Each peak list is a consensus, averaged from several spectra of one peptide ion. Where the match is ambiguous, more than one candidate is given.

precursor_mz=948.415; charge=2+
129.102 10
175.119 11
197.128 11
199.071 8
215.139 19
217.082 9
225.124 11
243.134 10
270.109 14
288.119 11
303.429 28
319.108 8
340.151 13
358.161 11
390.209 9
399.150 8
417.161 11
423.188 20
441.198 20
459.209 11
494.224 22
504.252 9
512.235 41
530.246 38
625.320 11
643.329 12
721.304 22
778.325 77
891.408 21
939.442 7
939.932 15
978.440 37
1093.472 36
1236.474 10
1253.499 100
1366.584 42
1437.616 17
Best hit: EIDTAIC(cam)DSLGGC(cam)NSQR 99%
Mods: carbamidomethylation on C7 and carbamidomethylation on C13
Elemental formula: C73H122N24O31S2
Calculated mass: 1894.8149 Da
Order not shown by the fragments: E1-I2, G12-C13, S15-Q16
Explained peaks: 175.119 is y1, 390.209 is y3, 504.252 is y4, 721.304 is y6, 778.325 is y7, 891.408 is y8, 978.440 is y9, 1093.472 is y10, 1253.499 is y11, 1366.584 is y12, 1437.616 is y13, 243.134 is b2, 358.161 is b3, 459.209 is b4, 530.246 is b5, 643.329 is b6, 1236.474 is y11-NH3, 225.124 is b2-H2O, 340.151 is b3-H2O, 441.198 is b4-H2O, 512.235 is b5-H2O, 625.320 is b6-H2O, 215.139 is a2, 199.071 is internal DT-H2O, 217.082 is internal DT, 270.109 is internal DTA-H2O, 288.119 is internal DTA

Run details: Taxon: Escherichia coli. Fragmentation method: HCD.